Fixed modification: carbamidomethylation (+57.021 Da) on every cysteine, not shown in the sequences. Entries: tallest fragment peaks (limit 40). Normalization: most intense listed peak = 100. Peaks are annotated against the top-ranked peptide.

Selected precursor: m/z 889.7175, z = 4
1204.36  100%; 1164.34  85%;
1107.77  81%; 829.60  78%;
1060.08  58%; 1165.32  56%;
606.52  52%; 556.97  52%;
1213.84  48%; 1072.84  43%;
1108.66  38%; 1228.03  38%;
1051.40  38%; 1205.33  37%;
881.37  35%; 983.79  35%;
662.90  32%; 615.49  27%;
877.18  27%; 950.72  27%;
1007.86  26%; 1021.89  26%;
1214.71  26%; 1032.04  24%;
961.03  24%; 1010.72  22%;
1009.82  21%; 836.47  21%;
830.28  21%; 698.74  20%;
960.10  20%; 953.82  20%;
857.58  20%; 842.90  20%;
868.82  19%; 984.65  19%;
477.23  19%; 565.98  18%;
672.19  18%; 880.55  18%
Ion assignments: 950.72 is y17 2+, 1007.86 is y18 2+, 1107.77 is y20 2+, 1164.34 is y21 2+, 1213.84 is y22 2+, 960.10 is y26 3+, 983.79 is y27 3+, 565.98 is b10 2+, 615.49 is b11 2+, 842.90 is b23 3+, 477.23 is b4-H2O, 836.47 is a8 or y15 2+
Rank 1: ELHDLAGQHEVIAENTQGQVIKDVQILIGEMK
Estimated confidence: 90%
Mods: none
Calculated mass: 3554.8403 Da
Error: +0.2 ppm
Bond coverage: 8 of 31
Order not shown by the fragments: E1-L5, G7-E10, A13-E14, T16-D23, V24-K32

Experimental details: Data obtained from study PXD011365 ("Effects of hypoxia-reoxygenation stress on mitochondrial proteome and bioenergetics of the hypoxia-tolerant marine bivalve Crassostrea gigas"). Biological source: Magallana gigas. Experimental condition: material: gill mitochondria; extract: phosphoprotein-enriched mitochondrial proteins. The digestion used trypsin. Fragment m/z values are accurate only to about 0.5.